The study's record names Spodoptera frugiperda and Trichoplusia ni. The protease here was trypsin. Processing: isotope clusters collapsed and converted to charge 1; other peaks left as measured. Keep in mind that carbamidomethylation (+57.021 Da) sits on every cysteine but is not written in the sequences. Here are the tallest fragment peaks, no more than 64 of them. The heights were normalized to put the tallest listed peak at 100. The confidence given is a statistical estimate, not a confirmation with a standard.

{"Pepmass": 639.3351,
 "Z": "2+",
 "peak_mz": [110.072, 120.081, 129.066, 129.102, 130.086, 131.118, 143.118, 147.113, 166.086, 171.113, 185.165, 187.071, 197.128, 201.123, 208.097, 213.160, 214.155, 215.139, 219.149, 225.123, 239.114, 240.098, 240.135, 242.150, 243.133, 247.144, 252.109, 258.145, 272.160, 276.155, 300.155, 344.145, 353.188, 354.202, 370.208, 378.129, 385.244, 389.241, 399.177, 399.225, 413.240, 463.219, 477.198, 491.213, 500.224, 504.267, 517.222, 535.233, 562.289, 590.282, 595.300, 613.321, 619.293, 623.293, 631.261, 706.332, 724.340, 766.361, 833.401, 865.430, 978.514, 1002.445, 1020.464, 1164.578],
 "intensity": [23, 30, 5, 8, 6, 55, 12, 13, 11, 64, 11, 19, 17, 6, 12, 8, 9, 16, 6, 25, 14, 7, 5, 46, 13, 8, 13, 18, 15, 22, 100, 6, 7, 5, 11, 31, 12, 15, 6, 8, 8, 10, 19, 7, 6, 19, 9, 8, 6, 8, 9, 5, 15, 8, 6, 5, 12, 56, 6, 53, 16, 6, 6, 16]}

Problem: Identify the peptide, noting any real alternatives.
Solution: LGEIVFDDIEK [0.99]

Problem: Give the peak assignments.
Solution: 147.113 (y1) | 276.155 (y2) | 389.241 (y3) | 504.267 (y4) | 619.293 (y5) | 766.361 (y6) | 865.430 (y7) | 978.514 (y8) | 1164.578 (y10) | 171.113 (b2) | 300.155 (b3) | 413.240 (b4) | 129.102 (y1-H2O) | 130.086 (y1-NH3) | 258.145 (y2-H2O) | 143.118 (a2) | 272.160 (a3) | 385.244 (a4) | 185.165 (internal-IV-CO) | 187.071 (internal-GE) | 213.160 (internal-IV) | 215.139 (internal-EI-CO) | 219.149 (internal-VF-CO) | 225.123 (internal-EI-H2O) | 243.133 (internal-EI) | 247.144 (internal-VF) | 344.145 (internal-DDI) | 378.129 (internal-FDD) | 399.225 (internal-GEIV) | 477.198 (internal-VFDD) | 491.213 (internal-FDDI) | 120.081 (imm. F)

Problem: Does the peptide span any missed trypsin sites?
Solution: None were missed.